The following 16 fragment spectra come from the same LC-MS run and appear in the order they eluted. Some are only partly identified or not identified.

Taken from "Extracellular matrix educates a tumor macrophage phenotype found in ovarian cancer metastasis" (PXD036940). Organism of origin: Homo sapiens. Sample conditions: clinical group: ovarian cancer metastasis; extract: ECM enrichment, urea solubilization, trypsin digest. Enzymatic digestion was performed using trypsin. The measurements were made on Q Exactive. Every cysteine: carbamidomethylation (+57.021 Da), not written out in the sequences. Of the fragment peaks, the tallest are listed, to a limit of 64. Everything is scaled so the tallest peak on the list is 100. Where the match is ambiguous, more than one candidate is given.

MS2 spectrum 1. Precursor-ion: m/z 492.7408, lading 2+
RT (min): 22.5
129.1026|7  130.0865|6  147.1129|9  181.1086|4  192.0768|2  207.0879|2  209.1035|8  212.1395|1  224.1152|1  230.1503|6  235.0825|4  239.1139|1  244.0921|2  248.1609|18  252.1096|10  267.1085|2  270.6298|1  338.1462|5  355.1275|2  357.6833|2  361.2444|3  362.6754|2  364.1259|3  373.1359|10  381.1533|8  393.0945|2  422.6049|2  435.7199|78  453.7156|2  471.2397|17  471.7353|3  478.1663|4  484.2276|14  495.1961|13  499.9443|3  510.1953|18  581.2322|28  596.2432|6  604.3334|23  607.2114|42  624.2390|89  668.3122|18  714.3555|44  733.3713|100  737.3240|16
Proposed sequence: (+43.01)-AHENEITK [90%]
Matched intensity: 76%; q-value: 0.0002
Interpreted peaks: 733.37 (y6), 624.24 (b5), 435.72 (y7++), 607.21 (b5-NH3), 604.33 (y5), 248.16 (y2), 510.20 (internal-HENE), 737.32 (b6), 484.23 (precursor-NH3++), 495.20 (b4), 252.11 (b2), 373.14 (internal-ENE), 147.11 (y1), 381.15 (b3), 129.10 (y1-H2O), 596.24 (a5), 130.09 (y1-NH3), 230.15 (y2-H2O), 478.17 (b4-NH3), 361.24 (y3), 267.11 (internal-HE), 355.13 (internal-ENE-H2O), 244.09 (internal-EN), 239.11 (internal-HE-CO), 224.12 (a2)

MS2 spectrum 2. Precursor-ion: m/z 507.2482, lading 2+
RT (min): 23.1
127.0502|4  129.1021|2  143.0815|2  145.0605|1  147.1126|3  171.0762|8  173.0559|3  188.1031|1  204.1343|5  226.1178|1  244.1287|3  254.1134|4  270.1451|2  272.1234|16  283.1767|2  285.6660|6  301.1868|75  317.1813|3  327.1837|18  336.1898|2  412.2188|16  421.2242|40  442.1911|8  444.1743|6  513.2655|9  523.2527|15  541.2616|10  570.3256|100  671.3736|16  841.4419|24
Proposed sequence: GDP(+15.99)GTP(+15.99)GVPGK [75%]
Interpreted peaks: 570.33 (y6), 301.19 (y3), 421.22 (y9++), 841.44 (y9), 327.18 (y7-H2O++), 671.37 (y7), 412.22 (y9-H2O++), 272.12 (internal-P(+15.99)GT), 541.26 (internal-P(+15.99)GTP(+15.99)GV), 171.08 (internal-P(+15.99)G), 442.19 (internal-P(+15.99)GTP(+15.99)G), 285.67 (y6++), 444.17 (b5), 204.13 (y2), 254.11 (internal-P(+15.99)GT-H2O), 147.11 (y1), 173.06 (b2), 283.18 (y3-H2O), 270.15 (internal-P(+15.99)GV), 129.10 (y1-H2O), 336.19 (y7++), 143.08 (internal-P(+15.99)G-CO), 145.06 (a2)

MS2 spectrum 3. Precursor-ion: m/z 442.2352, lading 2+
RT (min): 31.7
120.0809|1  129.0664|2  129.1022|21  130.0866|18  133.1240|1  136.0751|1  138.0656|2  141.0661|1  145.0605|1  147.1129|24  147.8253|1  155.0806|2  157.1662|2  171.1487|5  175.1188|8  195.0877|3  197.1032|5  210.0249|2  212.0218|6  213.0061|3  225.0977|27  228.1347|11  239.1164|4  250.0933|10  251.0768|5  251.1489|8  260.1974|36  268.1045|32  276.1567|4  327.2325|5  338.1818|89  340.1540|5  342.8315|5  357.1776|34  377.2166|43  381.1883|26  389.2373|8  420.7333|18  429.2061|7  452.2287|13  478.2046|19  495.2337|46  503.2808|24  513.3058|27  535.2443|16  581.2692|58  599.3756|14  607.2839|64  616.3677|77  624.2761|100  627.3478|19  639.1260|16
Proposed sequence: (+43.01)-SHLNEIK [90%]
Matched intensity: 55%; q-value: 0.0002
Interpreted peaks: 624.28 (b5), 616.37 (y5), 495.23 (b4), 377.22 (y6++), 260.20 (y2), 357.18 (internal-LNE), 268.10 (b2), 381.19 (b3), 147.11 (y1), 503.28 (y4), 129.10 (y1-H2O), 478.20 (b4-NH3), 130.09 (y1-NH3), 228.13 (internal-LN), 250.09 (b2-H2O), 389.24 (y3), 251.15 (internal-HL), 239.12 (b4-H2O++)

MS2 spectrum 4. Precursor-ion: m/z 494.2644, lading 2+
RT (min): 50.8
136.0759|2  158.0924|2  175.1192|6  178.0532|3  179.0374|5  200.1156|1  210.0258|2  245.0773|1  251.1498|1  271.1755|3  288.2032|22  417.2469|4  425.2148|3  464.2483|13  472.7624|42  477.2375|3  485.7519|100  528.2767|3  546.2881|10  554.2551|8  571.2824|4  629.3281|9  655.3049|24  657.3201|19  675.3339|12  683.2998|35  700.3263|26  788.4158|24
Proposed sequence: (+43.01)-RIEEEIR [55%]; or (+43.01)-RLEEELR [15%]; or (+43.01)-RLEEEIR [15%]
Interpreted peaks (first sequence): 485.75 (precursor-NH3++), 683.30 (b5-NH3), 700.33 (b5), 788.42 (y6), 288.20 (y2), 657.32 (y5-H2O), 675.33 (y5), 546.29 (y4), 554.26 (b4-NH3), 175.12 (y1), 571.28 (b4), 417.25 (y3), 528.28 (y4-H2O), 425.21 (b3-NH3), 271.18 (y2-NH3), 158.09 (y1-NH3), 200.12 (b1)

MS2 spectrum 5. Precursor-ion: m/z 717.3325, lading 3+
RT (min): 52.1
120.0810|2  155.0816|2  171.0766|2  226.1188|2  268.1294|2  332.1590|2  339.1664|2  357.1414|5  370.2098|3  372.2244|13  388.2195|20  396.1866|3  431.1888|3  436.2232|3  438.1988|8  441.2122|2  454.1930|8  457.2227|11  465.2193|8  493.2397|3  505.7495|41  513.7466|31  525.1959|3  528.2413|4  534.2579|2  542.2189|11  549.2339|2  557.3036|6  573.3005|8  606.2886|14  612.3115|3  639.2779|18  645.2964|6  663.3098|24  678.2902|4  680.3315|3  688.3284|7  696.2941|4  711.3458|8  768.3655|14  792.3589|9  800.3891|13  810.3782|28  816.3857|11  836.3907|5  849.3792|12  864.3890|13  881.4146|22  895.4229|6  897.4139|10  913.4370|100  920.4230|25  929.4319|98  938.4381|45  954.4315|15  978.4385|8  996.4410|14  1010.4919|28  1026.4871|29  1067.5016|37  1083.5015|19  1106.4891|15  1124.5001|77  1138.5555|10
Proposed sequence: GEP(+15.99)GPP(+15.99)GPAGFAGPP(+15.99)GADGQP(+15.99)GAK [50%]; or GEP(+15.99)GPP(+15.99)GPAGFAGP(+15.99)PGADGQP(+15.99)GAK [20%]
Interpreted peaks (first sequence): 929.43 (y10), 1124.50 (b13), 513.75 (y11++), 1026.49 (y11), 388.22 (y4), 1083.50 (y12), 1106.49 (b13-H2O), 996.44 (b11), 849.38 (b10), 542.22 (internal-P(+15.99)GADGQ), 816.39 (y9), 792.36 (b9), 454.19 (b5), 573.30 (y6), 465.22 (y10++), 438.20 (internal-P(+15.99)GPP(+15.99)G), 978.44 (b11-H2O), 688.33 (y7), 357.14 (b4), 396.19 (internal-P(+15.99)GPAG), 370.21 (y4-H2O), 493.24 (internal-PP(+15.99)GPAG), 268.13 (internal-P(+15.99)GP), 549.23 (b6-H2O), 155.08 (internal-GP), 339.17 (internal-P(+15.99)GPA), 226.12 (internal-GPA), 120.08 (imm. F), 171.08 (internal-P(+15.99)G)

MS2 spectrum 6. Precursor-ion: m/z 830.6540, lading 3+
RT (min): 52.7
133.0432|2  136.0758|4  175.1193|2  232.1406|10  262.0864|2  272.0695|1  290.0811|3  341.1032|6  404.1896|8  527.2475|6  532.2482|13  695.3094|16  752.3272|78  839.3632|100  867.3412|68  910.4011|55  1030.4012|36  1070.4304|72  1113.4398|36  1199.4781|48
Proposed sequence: (+43.01)-CHPGTGVDYTCECASGYQGDGR [80%]
Interpreted peaks: 839.36 (y8), 1070.43 (y10), 867.34 (b8), 910.40 (y9), 1199.48 (y11), 1113.44 (b10-H2O), 1030.40 (b9), 695.31 (y6), 532.25 (y5), 232.14 (y2), 404.19 (y4), 527.25 (internal-PGTGVD), 341.10 (b2), 136.08 (imm. Y), 290.08 (internal-CE), 262.09 (internal-TC), 175.12 (y1), 133.04 (imm. C(cam)), 272.07 (internal-CE-H2O)

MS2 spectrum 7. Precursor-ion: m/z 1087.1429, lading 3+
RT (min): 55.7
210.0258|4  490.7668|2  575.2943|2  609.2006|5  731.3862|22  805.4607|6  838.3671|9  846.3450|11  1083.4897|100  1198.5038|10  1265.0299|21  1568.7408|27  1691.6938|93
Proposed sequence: GPP(+15.99)GHLGVP(+15.99)GP(+15.99)QGPSGQP(+15.99)GYCDPSSCSAYGVR [20%]; or GPP(+15.99)GHLGVP(+15.99)GPQGP(+15.99)SGQP(+15.99)GYCDPSSCSAYGVR [20%]
Interpreted peaks (first sequence): 1083.49 (y10), 1691.69 (y15), 1568.74 (b17), 731.39 (b8), 1265.03 (y24++), 846.35 (y15++), 1198.50 (y11), 609.20 (internal-P(+15.99)GYCD), 575.29 (b6)

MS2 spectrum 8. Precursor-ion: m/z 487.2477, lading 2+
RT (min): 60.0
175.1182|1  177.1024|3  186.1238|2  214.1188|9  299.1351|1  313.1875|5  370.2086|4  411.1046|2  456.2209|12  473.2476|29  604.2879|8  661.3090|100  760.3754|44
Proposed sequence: (+43.01)-GIVGMP(+15.99)GQR [90%]
Matched intensity: 98%
Interpreted peaks: 661.31 (y6), 760.38 (y7), 473.25 (y4), 456.22 (y4-NH3), 214.12 (b2), 604.29 (y5), 313.19 (b3), 370.21 (b4), 186.12 (a2), 175.12 (y1), 299.14 (internal-P(+15.99)GQ)

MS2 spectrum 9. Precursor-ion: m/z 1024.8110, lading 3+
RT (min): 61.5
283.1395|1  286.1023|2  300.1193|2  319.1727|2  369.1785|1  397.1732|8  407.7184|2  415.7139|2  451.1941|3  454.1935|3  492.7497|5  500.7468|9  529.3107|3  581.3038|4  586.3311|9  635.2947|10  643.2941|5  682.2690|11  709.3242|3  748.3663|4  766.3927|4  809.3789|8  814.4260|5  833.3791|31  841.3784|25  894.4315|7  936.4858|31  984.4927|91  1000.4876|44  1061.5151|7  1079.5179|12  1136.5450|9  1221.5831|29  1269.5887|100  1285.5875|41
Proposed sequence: GPQGLQGQQGGAGPTGP(+15.99)P(+15.99)GEP(+15.99)GDP(+15.99)GPMGPIGSR [15%]; or GPQGLQGQQGGAGP(+15.99)TGPP(+15.99)GEP(+15.99)GDP(+15.99)GPMGPIGSR [15%]
Interpreted peaks (first sequence): 1269.59 (y13), 984.49 (y10), 841.38 (y17++), 1079.52 (b12), 635.29 (y13++), 586.33 (y6), 1136.55 (b13), 1061.52 (b12-H2O), 814.43 (y8), 492.75 (y10++), 766.39 (b8), 581.30 (b6), 748.37 (b8-H2O), 529.31 (y5), 286.10 (internal-P(+15.99)GD), 319.17 (y3), 300.12 (internal-P(+15.99)GE), 407.72 (y8++), 369.18 (internal-PTGP(+15.99)), 283.14 (b3)

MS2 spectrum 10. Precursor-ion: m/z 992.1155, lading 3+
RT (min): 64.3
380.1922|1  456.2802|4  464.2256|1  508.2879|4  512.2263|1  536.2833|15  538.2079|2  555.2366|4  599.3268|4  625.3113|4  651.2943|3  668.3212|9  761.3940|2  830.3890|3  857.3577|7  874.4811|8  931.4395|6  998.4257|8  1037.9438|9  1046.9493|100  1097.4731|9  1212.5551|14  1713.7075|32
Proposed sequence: (+43.01)-HTCILITPPANPCEDGSHTCAPAGQAR [40%]
Interpreted peaks: 1046.95 (y20++), 1713.71 (y16), 1212.56 (y12), 1037.94 (y20-H2O++), 668.32 (b5), 1097.47 (y21++), 998.43 (y19++), 857.36 (y16++), 931.44 (y9), 555.24 (b4), 599.33 (y6), 830.39 (y8), 380.19 (internal-PPAN)

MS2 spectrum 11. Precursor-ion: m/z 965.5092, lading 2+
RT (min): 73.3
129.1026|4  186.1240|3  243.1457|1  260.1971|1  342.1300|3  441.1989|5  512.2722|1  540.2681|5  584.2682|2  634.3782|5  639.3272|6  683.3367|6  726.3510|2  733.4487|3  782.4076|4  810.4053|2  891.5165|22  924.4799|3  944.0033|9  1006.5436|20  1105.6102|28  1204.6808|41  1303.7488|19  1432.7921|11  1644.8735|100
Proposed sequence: (+43.01)-GGKPDEVVVDGTVSSTVLK [65%]; or GGK(+43.01)PDEVVVDGTVSSTVLK [20%]
Interpreted peaks (first sequence): 1644.87 (y16), 1204.68 (y12), 1105.61 (y11), 891.52 (y9), 1006.54 (y10), 1303.75 (y13), 1432.79 (y14), 683.34 (b14-H2O++), 441.20 (internal-PDEV), 634.38 (y6), 540.27 (internal-PDEVV), 129.10 (y1-H2O), 924.48 (b9), 342.13 (internal-PDE), 733.45 (y7), 186.12 (internal-GK), 260.20 (y2)

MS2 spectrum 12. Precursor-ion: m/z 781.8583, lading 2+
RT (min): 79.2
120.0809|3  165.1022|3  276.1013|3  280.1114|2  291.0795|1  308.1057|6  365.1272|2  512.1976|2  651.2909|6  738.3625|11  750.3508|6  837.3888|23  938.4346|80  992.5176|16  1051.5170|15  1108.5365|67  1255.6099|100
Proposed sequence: FCFGITSVCQSTR [99%]
Matched intensity: 90%; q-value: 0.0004
Interpreted peaks: 1255.61 (y11), 938.43 (y8), 1108.54 (y10), 837.39 (y7), 1051.52 (y9), 308.11 (b2), 651.29 (y5), 750.35 (y6), 120.08 (imm. F), 512.20 (b4), 365.13 (internal-CFG), 280.11 (a2)

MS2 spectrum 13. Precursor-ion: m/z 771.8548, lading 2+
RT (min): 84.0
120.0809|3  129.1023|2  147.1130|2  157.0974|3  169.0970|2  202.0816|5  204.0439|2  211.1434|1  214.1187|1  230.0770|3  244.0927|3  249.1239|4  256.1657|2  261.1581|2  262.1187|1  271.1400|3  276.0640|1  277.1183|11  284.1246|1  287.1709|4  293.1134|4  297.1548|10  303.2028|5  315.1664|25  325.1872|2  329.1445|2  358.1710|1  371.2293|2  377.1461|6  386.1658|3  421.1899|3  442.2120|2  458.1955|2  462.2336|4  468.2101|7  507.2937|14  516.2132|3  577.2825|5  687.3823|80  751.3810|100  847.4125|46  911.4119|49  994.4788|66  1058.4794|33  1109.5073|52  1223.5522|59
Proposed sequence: VGVNDFCPM(+15.99)GFGVK [40%]; or VGVNDFCP(+15.99)MGFGVK [35%]
Interpreted peaks (first sequence): 751.38 (y7), 687.38 (y7-CH4SO), 994.48 (y9-CH4SO), 1223.55 (y11-CH4SO), 1109.51 (y10-CH4SO), 911.41 (y8), 847.41 (y8-CH4SO), 1058.48 (y9), 507.29 (y5), 468.21 (b5-NH3), 377.15 (internal-NDF), 303.20 (y3), 157.10 (b2), 271.14 (internal-GVN), 120.08 (imm. F), 386.17 (internal-GVND), 329.14 (internal-VND), 129.10 (a2), 256.17 (b3), 147.11 (y1), 262.12 (internal-GFG)

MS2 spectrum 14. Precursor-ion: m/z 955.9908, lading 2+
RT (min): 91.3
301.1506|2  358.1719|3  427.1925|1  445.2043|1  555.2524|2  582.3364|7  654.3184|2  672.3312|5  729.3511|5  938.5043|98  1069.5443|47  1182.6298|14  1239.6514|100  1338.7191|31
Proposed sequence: (+43.01)-SGLGSQVGLMP(+15.99)GSVGPVGPR [40%]
Interpreted peaks: 1239.65 (y13), 938.50 (y10), 1069.54 (y11), 1338.72 (y14), 1182.63 (y12), 582.34 (y6), 729.35 (b8), 672.33 (b7), 358.17 (b4), 555.25 (b6-H2O), 654.32 (b7-H2O), 301.15 (b3), 445.20 (b5), 427.19 (b5-H2O)

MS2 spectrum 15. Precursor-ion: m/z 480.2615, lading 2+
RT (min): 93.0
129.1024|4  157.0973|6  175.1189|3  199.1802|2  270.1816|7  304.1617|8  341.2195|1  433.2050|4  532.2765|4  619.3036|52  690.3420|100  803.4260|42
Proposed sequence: (+43.01)-LLASVEER [85%]
Matched intensity: 99%; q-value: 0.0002
Interpreted peaks: 690.34 (y6), 619.30 (y5), 803.43 (y7), 304.16 (y2), 270.18 (b2), 157.10 (b1), 129.10 (a1), 433.21 (y3), 532.28 (y4), 175.12 (y1), 341.22 (b3)

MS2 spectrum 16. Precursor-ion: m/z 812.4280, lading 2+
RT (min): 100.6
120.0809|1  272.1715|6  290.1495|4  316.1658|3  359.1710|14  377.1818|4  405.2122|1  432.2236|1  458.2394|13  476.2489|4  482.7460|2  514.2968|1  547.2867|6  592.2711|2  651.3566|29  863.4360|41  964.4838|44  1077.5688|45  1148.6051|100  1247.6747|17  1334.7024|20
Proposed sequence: (+43.01)-VFSVAITPDHLEPR [85%]
Matched intensity: 99%; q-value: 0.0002
Interpreted peaks: 1148.61 (y10), 1077.57 (y9), 964.48 (y8), 863.44 (y7), 651.36 (y5), 1334.70 (y12), 1247.67 (y11), 359.17 (b3-H2O), 458.24 (b4-H2O), 547.29 (b5), 272.17 (y2), 476.25 (b4), 290.15 (b2), 377.18 (b3), 482.75 (y8++), 592.27 (internal-PDHLE), 432.22 (y7++), 120.08 (imm. F), 405.21 (internal-FSVA), 514.30 (y4)